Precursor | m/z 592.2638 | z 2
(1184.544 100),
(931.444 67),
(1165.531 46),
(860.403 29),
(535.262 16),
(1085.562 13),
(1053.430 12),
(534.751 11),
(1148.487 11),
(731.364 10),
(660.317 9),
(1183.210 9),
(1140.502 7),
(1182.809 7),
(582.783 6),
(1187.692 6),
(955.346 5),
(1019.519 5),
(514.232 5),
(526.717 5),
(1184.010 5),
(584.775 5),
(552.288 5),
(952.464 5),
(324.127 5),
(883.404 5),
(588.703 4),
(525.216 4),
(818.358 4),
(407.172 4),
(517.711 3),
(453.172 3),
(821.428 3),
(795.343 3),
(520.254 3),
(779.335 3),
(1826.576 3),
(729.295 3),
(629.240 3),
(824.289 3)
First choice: DHAEADRQEL (0.99)
Mods: none; Elemental formula: C47H74N16O20; Cleavages seen: 7 of 9; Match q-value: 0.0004; Protein match: Ski-like protein (SKIL, P12757); Residues: 641-650; Taxon: Homo sapiens; Neutral mass: 1182.513 Da; Residues the ladder does not order: D6-R7, Q8-E9
Peak identities:
m/z 324.127: b3
m/z 453.172: b4
m/z 517.711: b9-H2O++
m/z 526.717: b9++
m/z 534.751: y9++
m/z 660.317: y5
m/z 731.364: y6
m/z 795.343: b7
m/z 860.403: y7
m/z 931.444: y8

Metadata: organism=Homo sapiens. The peptides were analyzed without enzymatic digestion. Instrument | Bruker Daltonics timsTOF series.